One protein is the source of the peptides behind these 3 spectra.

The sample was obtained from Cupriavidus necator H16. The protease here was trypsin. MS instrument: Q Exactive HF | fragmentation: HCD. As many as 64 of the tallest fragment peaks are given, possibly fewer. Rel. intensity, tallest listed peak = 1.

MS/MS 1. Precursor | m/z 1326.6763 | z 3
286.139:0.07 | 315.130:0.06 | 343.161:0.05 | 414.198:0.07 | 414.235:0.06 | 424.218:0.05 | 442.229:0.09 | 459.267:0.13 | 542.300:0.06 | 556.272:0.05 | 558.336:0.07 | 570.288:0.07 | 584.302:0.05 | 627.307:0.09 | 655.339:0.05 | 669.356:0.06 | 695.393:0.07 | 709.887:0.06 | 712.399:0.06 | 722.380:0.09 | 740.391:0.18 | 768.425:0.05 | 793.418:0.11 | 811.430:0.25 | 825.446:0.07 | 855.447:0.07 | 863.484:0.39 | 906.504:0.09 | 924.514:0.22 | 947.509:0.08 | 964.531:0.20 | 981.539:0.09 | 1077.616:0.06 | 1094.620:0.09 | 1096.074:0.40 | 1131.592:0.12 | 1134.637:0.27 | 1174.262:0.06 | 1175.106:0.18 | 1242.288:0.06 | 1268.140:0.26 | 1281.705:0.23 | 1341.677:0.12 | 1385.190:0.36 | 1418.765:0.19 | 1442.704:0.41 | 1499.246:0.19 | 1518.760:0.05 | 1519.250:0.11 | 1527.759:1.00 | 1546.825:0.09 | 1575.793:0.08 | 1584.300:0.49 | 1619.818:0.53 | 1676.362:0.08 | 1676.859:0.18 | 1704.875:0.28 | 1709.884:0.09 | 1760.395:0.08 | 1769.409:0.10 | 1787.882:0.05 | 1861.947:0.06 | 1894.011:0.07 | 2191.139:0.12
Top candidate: GVVGEQGLALGIDSFGESAPAEALYQHFGLTPAHVAAAAR
Estimated confidence: 0.99
Fragment matches: 286.139 = int. VGE, 315.130 = int. GEQ, 414.198 = int. VGEQ, 414.235 = a5, 424.218 = b5-H2O, 442.229 = b5, 459.267 = y5, 558.336 = y6, 570.288 = b6, 627.307 = b7, 695.393 = y7, 709.887 = y14++, 712.399 = a8, 722.380 = b8-H2O, 740.391 = b8, 793.418 = b9-H2O, 811.430 = b9, 855.447 = y16++, 863.484 = y9, 906.504 = b10-H2O, 924.514 = b10, 947.509 = y18++, 964.531 = y10, 981.539 = b11, 1077.616 = y11, 1094.620 = b12, 1096.074 = y21++, 1131.592 = y22++, 1134.637 = y12, 1175.106 = y23++, 1268.140 = y25++, 1281.705 = y13, 1341.677 = y26++, 1385.190 = y27++, 1418.765 = y14, 1442.704 = y28++, 1499.246 = y29++, 1518.760 = y30-H2O++, 1519.250 = y30-NH3++, 1527.759 = y30++, 1546.825 = y15, 1575.793 = y31-NH3++, 1584.300 = y31++, 1619.818 = y32++, 1676.362 = y33++, 1676.859 = y33++ 13C, 1704.875 = y34++, 1709.884 = y16, 1760.395 = b35++, 1787.882 = b19, 1861.947 = y37++, 1894.011 = y18, 2191.139 = y21

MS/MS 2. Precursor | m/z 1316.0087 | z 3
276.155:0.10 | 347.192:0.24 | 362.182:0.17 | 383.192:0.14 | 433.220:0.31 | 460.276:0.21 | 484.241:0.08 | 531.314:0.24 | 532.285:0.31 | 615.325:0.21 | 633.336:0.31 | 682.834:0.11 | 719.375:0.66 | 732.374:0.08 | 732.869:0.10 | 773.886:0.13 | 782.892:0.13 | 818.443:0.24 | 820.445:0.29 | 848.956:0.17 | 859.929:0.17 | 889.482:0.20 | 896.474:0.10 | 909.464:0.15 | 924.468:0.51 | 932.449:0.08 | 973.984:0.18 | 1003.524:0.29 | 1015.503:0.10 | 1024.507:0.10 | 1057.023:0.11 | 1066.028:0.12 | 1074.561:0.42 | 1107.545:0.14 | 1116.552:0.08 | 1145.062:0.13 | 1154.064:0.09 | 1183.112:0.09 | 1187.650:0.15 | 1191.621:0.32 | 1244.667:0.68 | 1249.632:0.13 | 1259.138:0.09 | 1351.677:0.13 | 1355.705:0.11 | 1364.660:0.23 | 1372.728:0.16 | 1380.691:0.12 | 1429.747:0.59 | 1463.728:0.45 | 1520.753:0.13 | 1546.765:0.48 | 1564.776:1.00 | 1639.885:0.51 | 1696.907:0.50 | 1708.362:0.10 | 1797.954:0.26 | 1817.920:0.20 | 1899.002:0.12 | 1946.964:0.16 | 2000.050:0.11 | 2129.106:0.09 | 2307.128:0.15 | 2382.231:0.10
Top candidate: (pyro)-QLHAVTPGHPEVDVTPGVETTTGPLGQGLANAVGMALAEK
Estimated confidence: 0.99
Fragment matches: 276.155 = y2, 347.192 = y3, 362.182 = b3, 383.192 = int. PGVE, 433.220 = b4, 460.276 = y4, 484.241 = int. PGVET, 531.314 = y5, 532.285 = b5, 615.325 = b6-H2O, 633.336 = b6, 682.834 = b13++, 719.375 = y7, 732.374 = b14++, 732.869 = b14++ 13C, 773.886 = b15-H2O++, 782.892 = b15++, 818.443 = y8, 820.445 = y17++, 848.956 = y18++, 859.929 = b17++, 889.482 = y9, 896.474 = a9, 909.464 = b18++, 924.468 = b9, 973.984 = b19++, 1003.524 = y10, 1015.503 = b20-H2O++, 1024.507 = b20++, 1066.028 = b21-H2O++, 1074.561 = y11, 1116.552 = b22-H2O++, 1145.062 = b23-H2O++, 1154.064 = b23++, 1183.112 = y25-NH3++, 1187.650 = y12, 1191.621 = y25++, 1244.667 = y13, 1249.632 = b12, 1259.138 = b25++, 1351.677 = b27++, 1355.705 = y14-NH3, 1364.660 = b13, 1372.728 = y14, 1429.747 = y15, 1463.728 = b14, 1520.753 = b31-NH3++, 1546.765 = b15-H2O, 1564.776 = b15, 1639.885 = y17, 1696.907 = y18, 1708.362 = b35++, 1797.954 = y19, 1817.920 = b18, 1899.002 = y20, 1946.964 = b19, 2000.050 = y21, 2129.106 = y22, 2307.128 = b23, 2382.231 = y25

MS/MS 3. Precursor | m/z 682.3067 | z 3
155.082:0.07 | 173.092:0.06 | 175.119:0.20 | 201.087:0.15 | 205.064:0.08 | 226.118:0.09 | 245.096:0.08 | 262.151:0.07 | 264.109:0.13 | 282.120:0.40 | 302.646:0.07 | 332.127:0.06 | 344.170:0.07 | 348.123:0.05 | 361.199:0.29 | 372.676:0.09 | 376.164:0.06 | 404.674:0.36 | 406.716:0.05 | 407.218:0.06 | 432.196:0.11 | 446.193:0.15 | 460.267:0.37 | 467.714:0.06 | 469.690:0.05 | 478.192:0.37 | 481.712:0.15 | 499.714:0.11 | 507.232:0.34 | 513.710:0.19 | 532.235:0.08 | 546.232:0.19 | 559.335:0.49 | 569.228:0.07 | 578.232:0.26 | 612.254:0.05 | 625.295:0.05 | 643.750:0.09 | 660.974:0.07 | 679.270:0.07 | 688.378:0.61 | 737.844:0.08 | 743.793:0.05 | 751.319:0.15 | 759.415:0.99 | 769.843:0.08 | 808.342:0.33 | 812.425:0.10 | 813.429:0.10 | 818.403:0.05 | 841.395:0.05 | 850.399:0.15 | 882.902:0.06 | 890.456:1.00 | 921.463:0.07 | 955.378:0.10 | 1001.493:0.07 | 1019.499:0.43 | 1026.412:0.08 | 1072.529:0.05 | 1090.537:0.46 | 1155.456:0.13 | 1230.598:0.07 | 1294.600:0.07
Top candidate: SGHPGAPM(ox)GM(ox)AEMAEVVWR
Estimated confidence: 0.99
Fragment matches: 155.082 = int. PG, 173.092 = int. AE-CO, 175.119 = y1, 201.087 = int. AE, 205.064 = int. M(ox)G, 226.118 = int. PGA, 245.096 = int. PM(ox), 264.109 = b3-H2O, 282.120 = b3, 302.646 = b7++, 332.127 = int. AEM, 344.170 = y2-NH3, 348.123 = int. M(ox)AE, 361.199 = y2, 376.164 = b8++, 404.674 = b9++, 460.267 = y3, 478.192 = b10++, 507.232 = b6, 513.710 = b11++, 559.335 = y4, 569.228 = b12-H2O++, 578.232 = b12++, 643.750 = b13++, 660.974 = precursor-CH4SO+++, 679.270 = b14++, 688.378 = y5, 737.844 = y13-CH4SO++, 743.793 = b15++, 751.319 = b8, 759.415 = y6, 769.843 = y13++, 808.342 = b9, 890.456 = y7, 955.378 = b10, 1001.493 = y8-H2O, 1019.499 = y8, 1026.412 = b11, 1072.529 = y9-H2O, 1090.537 = y9, 1155.456 = b12, 1230.598 = y11-CH4SO, 1294.600 = y11

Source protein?
Transketolase, plasmid (cbbTP, P21726).

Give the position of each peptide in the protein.
SGHPGAPMGMAEMAEVVWR (30-48), QLHAVTPGHPEVDVTPGVETTTGPLGQGLANAVGMALAEK (98-137), GVVGEQGLALGIDSFGESAPAEALYQHFGLTPAHVAAAAR (625-664).

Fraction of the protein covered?
Out of 670 residues, 99; that is 15%.